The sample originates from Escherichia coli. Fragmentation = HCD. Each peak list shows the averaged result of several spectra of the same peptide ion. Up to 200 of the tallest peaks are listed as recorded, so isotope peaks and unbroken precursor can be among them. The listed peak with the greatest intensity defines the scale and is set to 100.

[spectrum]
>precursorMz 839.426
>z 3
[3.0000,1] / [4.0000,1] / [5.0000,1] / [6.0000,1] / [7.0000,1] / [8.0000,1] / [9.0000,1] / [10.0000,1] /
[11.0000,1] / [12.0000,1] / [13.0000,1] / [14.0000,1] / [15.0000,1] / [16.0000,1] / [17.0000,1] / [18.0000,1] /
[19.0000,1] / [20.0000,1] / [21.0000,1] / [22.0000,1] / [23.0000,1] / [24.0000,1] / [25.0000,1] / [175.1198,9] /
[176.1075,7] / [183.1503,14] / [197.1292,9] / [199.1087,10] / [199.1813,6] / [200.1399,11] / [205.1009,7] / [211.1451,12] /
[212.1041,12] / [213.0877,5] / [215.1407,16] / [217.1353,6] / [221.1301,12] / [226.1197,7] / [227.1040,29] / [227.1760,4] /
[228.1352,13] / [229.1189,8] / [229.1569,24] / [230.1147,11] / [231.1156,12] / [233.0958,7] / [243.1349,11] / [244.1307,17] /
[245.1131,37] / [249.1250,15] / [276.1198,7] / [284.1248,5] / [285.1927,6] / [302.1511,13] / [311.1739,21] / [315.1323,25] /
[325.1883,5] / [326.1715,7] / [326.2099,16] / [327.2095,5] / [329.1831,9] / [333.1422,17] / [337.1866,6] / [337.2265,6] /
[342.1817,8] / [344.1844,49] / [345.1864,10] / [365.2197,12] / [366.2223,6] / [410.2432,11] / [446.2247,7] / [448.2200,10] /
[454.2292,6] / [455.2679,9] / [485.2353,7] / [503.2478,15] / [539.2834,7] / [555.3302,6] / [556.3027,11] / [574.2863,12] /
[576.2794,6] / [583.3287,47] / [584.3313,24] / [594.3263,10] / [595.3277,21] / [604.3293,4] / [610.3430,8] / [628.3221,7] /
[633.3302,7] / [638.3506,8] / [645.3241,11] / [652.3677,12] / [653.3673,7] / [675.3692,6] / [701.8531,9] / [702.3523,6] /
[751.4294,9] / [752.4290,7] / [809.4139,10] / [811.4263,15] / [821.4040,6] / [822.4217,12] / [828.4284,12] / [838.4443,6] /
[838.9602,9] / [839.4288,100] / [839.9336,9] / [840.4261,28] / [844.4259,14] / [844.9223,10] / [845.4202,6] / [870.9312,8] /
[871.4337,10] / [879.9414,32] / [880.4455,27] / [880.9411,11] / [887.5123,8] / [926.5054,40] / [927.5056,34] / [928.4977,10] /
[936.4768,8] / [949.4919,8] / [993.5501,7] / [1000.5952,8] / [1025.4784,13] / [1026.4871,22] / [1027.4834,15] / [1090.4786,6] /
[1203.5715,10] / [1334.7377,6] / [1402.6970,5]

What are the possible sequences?
FTAQGADAEQALKAIGDAIAAGLGEGA
Conf.: firm

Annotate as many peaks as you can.
221.1301 is a2; 228.1352 is int(GLG); 231.1156 is b2-H2O; 249.1250 is b2; 276.1198 is y3; 302.1511 is b3-H2O; 315.1323 is y4-H2O; 327.2095 is int(AIAA); 333.1422 is y4; 446.2247 is y5; 448.2200 is b4; 485.2353 is y6-H2O; 503.2478 is y6; 574.2863 is y7; 576.2794 is b6; 645.3241 is y8; 701.8531 is b14²⁺; 702.3523 is b14²⁺ iso1; 811.4263 is y10-H2O; 839.4288 is prec³⁺; 844.4259 is b17²⁺; 844.9223 is b17²⁺ iso1; 845.4202 is b17²⁺ iso2; 870.9312 is b18-H2O²⁺; 871.4337 is b18-NH3²⁺; 879.9414 is b18²⁺; 880.4455 is b18²⁺ iso1; 880.9411 is b18²⁺ iso2; 936.4768 is b19²⁺; 1090.4786 is b11; 1203.5715 is b12; 1402.6970 is b14

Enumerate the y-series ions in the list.
y3, y4, y5, y6, y7 and y8.